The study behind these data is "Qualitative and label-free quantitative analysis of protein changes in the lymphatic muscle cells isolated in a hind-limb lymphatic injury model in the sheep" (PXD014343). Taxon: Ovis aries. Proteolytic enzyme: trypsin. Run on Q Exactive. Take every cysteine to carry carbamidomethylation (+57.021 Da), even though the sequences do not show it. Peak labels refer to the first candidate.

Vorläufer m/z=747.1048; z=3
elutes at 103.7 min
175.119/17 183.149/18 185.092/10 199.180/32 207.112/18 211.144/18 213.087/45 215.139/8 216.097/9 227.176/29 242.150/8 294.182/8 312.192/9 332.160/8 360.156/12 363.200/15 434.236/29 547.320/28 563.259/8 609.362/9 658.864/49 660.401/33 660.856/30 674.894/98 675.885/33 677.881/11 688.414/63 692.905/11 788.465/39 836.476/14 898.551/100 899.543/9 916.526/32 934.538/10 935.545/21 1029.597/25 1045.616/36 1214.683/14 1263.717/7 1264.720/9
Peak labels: 175.119 [y(1) +R], 363.200 [y(3) +ST], 434.236 [y(4) +A], 547.320 [y(5) +L], 660.401 [y(6) +L], 788.465 [y(7) +Q], 916.526 [y(8) +Q], 1029.597 [y(9) +I], 1214.683 [y(11) +GQ], 227.176 [b(2) +LL], 199.180 [a(2)], 294.182 [int. LTP-H2O], 312.192 [int. LTP]
Call: LLTPITTLTAGQIQQLLASTR
ID confidence: 0.99
PTMs: none
Monoisotopic mass: 2238.2947 Da
Likely co-fragmented peptide: SFPDFPIPGVLFR, charge 2, m/z 746.40; its peaks: 332.160 [b(3)], 688.414 [y(6)], 898.551 [y(8)], 1045.616 [y(9)]